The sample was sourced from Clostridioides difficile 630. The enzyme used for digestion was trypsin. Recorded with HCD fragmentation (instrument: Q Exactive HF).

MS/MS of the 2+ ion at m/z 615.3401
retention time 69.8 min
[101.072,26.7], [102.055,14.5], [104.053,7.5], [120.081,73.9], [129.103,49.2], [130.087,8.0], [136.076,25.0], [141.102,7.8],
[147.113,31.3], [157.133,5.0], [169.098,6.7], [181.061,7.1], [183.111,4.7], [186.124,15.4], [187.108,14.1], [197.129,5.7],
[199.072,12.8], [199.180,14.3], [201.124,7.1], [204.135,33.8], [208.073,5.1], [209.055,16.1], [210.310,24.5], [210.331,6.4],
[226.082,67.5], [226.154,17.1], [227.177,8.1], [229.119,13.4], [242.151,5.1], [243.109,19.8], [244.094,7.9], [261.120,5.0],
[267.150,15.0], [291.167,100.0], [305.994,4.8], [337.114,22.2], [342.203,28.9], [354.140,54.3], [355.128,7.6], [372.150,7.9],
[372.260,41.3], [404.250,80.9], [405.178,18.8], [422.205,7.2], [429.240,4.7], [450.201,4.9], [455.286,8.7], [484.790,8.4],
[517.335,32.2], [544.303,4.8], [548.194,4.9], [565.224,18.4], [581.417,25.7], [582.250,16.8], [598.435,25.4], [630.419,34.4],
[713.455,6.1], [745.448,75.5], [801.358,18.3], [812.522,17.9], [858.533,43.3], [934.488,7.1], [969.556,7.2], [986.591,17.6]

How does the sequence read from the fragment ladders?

Precursor m/z = 615.3401, charge = 2+, neutral mass = 1228.666 Da.

Series: y; read from: C-terminus; start: water plus a proton (19.018):
y1 147.113: +128.095 = K
y2 204.135: +57.022 = G
y3 291.167: +87.032 = S
y4 404.250: +113.083 = L/I
y5 517.335: +113.085 = L/I
y6 630.419: +113.084 = L/I
y7 745.448: +115.029 = D
y8 858.533: +113.085 = L/I
y9 986.591: +128.058 = Q
The whole peptide (MH+) lies 243.08 above the last y ion, matching a gap, perhaps D + Q, or E + N, or G + W

For the b series, read from the N-terminus and start from a proton (1.007):
b2 244.094: +243.087 = a gap, perhaps D + Q, or E + N, or G + W
b3 372.150: +128.056 = Q

These singly charged ions give only part of the sequence: [243.087]QLDLLLSGK. L = Leu or Ile.

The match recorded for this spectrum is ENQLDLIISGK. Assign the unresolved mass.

243.087 = EN (calculated 243.086)
The whole peptide comes to 1228.666 Da, against 1228.666 measured.

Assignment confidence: confident
Peak annotations: {"101.072": "Q immonium", "102.055": "a1", "129.103": "y1-H2O", "130.087": "y1-NH3", "147.113": "y1", "183.111": "int IS-H2O", "186.124": "y2-H2O", "187.108": "y2-NH3", "199.180": "int LI-CO", "201.124": "int IS", "204.135": "y2", "226.082": "b2-H2O", "227.177": "int LI", "229.119": "int LD", "242.151": "int QL", "243.109": "int NQ", "244.094": "b2", "291.167": "y3", "342.203": "int LDL", "354.140": "b3-H2O", "355.128": "b3-NH3", "372.150": "b3", "404.250": "y4", "455.286": "int LDLI", "484.790": "y9-H2O²⁺", "517.335": "y5", "582.250": "b5-H2O", "630.419": "y6", "745.448": "y7", "858.533": "y8", "969.556": "y9-NH3", "986.591": "y9"}